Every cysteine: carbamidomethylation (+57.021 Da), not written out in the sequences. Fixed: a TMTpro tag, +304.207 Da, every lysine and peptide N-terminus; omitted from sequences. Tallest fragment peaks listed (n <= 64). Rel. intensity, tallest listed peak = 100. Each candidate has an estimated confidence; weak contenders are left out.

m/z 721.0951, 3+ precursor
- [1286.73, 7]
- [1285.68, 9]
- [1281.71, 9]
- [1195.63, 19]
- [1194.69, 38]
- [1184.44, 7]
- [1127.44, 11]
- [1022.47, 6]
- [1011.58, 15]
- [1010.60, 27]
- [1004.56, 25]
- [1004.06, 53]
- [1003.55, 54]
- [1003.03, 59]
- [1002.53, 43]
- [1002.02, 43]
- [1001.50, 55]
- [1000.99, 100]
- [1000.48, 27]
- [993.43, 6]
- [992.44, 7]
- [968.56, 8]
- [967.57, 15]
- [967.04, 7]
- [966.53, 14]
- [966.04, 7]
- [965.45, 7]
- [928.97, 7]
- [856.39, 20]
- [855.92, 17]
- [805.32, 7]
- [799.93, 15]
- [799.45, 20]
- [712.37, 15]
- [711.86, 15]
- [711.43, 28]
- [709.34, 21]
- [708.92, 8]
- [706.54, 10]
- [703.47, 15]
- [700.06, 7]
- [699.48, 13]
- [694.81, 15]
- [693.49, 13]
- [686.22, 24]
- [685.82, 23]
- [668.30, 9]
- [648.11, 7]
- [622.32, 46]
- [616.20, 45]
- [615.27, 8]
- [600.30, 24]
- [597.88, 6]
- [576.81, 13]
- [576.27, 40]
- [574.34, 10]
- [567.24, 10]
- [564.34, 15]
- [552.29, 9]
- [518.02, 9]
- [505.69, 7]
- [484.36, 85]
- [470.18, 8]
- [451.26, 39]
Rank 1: KTEPSPSDFIK
Certainty: secure
PTMs: only the fixed ones
Chemical formula: C80[13C]21H164N16[15N]6O28
Error: +1.0 ppm
Share of listed intensity explained: 30%
Cleavages seen: 6 of 10
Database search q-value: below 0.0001
Peak annotations: 484.36 b3 2+, 576.27 b5 2+, 451.26 y1, 1194.69 y8, 711.43 y3, 1010.60 y6, 856.39 b10 2+, 799.45 b9 2+, 1195.63 y8 iso1, 1011.58 y6 iso1, 564.34 y2, 967.57 b3, 693.49 y3-H2O, 668.30 b7 2+, 968.56 b3 iso1, 505.69 y6 2+, 597.88 y8 2+

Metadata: The origin of the sample is Streptomyces formicae. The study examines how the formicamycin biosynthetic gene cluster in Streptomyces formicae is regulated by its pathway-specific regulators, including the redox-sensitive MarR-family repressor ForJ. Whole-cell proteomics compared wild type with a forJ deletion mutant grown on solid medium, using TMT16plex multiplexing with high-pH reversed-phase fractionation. Sample conditions: material: whole-cell biomass; medium: SFM agar; time: 5 days growth. The digest was prepared with trypsin. These are CID spectra acquired on Orbitrap Eclipse. MS2 resolution: low (0.5 m/z tolerance).